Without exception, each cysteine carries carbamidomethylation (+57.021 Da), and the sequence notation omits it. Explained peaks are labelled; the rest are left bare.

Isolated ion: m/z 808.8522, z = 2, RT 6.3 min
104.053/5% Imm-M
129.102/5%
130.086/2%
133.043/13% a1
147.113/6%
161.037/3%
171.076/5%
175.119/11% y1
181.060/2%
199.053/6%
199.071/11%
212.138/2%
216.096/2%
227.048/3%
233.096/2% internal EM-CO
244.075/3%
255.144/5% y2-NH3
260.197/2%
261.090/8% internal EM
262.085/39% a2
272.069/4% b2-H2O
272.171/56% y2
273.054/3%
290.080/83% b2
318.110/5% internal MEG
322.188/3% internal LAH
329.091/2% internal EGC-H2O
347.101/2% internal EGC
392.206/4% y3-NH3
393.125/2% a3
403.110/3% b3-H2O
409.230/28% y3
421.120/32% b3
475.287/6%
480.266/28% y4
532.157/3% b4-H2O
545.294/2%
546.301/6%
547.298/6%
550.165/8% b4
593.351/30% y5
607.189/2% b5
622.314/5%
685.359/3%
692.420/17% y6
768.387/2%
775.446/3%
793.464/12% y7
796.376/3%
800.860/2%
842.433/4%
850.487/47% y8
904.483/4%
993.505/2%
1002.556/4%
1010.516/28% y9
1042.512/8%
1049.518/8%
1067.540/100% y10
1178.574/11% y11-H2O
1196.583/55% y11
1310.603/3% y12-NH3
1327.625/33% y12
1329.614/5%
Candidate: CEMEGCGTVLAHPR 99%
Modified residues: only the fixed ones; Precursor error: -0.4 ppm; Intensity explained: 84%; Backbone bonds with an ion: 12 of 13; Observed mass: 1615.690 Da; Stretches of unproven order: C1-E2

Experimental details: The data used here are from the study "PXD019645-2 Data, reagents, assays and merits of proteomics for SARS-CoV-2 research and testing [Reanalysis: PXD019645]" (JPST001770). The peptides result from digestion with trypsin. Measured on Orbitrap Fusion Lumos.